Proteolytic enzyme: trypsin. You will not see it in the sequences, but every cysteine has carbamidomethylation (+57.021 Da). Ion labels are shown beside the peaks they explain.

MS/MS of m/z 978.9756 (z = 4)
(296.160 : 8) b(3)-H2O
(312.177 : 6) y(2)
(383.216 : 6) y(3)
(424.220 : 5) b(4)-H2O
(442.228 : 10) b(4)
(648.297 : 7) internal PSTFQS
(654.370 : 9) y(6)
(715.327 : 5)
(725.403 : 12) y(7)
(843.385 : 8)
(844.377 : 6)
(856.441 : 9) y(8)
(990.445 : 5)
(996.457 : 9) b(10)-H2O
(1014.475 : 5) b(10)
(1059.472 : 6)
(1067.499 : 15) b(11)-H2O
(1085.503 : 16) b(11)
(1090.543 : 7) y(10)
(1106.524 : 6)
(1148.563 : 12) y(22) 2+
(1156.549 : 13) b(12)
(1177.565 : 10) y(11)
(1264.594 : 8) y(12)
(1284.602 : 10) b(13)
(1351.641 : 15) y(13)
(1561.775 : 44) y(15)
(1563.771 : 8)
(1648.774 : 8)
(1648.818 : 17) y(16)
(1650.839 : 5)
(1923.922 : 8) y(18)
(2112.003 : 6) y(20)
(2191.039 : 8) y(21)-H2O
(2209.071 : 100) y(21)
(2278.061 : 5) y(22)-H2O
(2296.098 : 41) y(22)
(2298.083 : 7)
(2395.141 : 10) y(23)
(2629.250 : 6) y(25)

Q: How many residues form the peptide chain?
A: A total of 38 residues.

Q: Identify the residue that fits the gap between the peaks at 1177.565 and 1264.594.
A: Observed 87.029, residue mass 87.032, matched to serine (S).

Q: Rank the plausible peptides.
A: EIAQPTGDTTAAQFSVSPSTFQSPISSSSFMASALAHR
How sure: very high

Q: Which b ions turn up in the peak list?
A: b4, b10, b11, b12 and b13.

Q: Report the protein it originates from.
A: 2-oxoglutarate reductase (SMACR_04507, A0A8S8ZX46), residues 6 to 43.

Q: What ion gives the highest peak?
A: At m/z 2209.071: y(21), corresponding to the last 21 residues (PSTFQSPISSSSFMASALAHR), charge 1+.